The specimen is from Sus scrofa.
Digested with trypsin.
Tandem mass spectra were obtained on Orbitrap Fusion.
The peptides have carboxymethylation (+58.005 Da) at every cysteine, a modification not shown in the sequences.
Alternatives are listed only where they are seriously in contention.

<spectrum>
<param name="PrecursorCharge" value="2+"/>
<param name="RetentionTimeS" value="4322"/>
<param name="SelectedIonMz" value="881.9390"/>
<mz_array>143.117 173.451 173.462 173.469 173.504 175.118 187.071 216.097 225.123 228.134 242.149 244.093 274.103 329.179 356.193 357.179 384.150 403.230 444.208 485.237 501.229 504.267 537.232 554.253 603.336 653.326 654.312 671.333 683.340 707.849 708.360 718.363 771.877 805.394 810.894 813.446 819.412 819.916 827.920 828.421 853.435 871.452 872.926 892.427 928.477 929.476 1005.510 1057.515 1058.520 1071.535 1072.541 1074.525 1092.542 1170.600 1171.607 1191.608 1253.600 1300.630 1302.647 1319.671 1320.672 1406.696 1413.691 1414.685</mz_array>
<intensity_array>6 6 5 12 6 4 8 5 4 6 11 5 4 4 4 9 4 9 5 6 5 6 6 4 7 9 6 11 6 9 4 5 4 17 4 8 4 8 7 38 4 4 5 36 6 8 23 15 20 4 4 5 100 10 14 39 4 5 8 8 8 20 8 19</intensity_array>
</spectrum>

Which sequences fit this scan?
{"GLGESQVSLSSDVDELK": "almost certain, 99%"}

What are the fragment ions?
1092.542  y(10)+
1191.608  y(11)+
892.427  y(8)+
1005.510  y(9)+
1406.696  y(13)+
805.394  y(7)+
671.333  b(7)+
357.179  b(4)+
653.326  b(7)-H2O+
1302.647  y(12)-NH3+
1320.672  y(12)+ isotope
1319.671  y(12)+
187.071  internal GE
603.336  y(5)+
504.267  y(4)+
228.134  b(3)+
143.117  a(2)+
654.312  b(7)-NH3+
872.926  prec-H2O++
1074.525  y(10)-H2O+
216.097  internal SQ
444.208  b(5)+
718.363  y(6)+
274.103  internal GES
329.179  a(4)+
853.435  y(16)++
871.452  b(9)+
554.253  b(6)-H2O+